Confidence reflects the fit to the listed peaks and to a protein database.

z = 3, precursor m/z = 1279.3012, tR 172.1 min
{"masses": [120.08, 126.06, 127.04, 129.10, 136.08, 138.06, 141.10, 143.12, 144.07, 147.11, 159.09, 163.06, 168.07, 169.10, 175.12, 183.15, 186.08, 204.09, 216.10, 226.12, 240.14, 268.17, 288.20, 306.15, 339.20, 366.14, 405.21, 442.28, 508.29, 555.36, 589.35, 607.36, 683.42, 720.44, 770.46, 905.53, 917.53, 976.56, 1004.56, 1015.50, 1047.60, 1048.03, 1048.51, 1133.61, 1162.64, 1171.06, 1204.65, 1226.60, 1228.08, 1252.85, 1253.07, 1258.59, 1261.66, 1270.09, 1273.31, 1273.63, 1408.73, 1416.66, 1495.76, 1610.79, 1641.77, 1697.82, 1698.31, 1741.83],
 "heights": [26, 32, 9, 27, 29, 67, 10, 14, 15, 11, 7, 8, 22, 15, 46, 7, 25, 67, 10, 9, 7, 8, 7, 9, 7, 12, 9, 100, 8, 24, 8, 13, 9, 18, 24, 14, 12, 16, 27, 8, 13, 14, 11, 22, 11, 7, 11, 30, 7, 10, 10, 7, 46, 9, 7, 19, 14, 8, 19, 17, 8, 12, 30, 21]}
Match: LAVHSVLGGAAADTSSQSQSNIMDSFGAESFSQLPAVR (prob. 99%)
PTMs: none
Elemental formula: C163H259N47O58S
Mass error: +8.7 ppm
Share of listed intensity explained: 53%
Backbone bonds with an ion: 21 of 37
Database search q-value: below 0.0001
Residues the ladder does not order: L1-S5, G8-A10, T14-I22, P35-V37
Identified fragments: 120.08: imm(F), 141.10: int(PA-CO), 169.10: int(PA), 175.12: y1, 216.10: int(SQ), 268.17: int(PAV), 339.20: int(QLP), 442.28: y4, 508.29: b5, 555.36: y5, 589.35: b6-H2O, 607.36: b6, 683.42: y6, 720.44: b7, 770.46: y7, 905.53: b10, 917.53: y8, 976.56: b11, 1004.56: y9, 1047.60: b12, 1048.03: b22 2+, 1133.61: y10, 1162.64: b13, 1171.06: b24 2+, 1204.65: y11, 1261.66: y12, 1273.63: precursor-NH3 3+, 1408.73: y13, 1416.66: b29 2+, 1495.76: y14, 1610.79: y15, 1741.83: y16

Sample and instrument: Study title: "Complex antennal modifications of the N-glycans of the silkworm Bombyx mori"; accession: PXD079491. Sample from Bombyx mori. The sample: extract: HILIC glycopeptide enrichment, trypsin in-solution digest. enzyme=trypsin. Instrument: Q Exactive HF; fragmentation: HCD.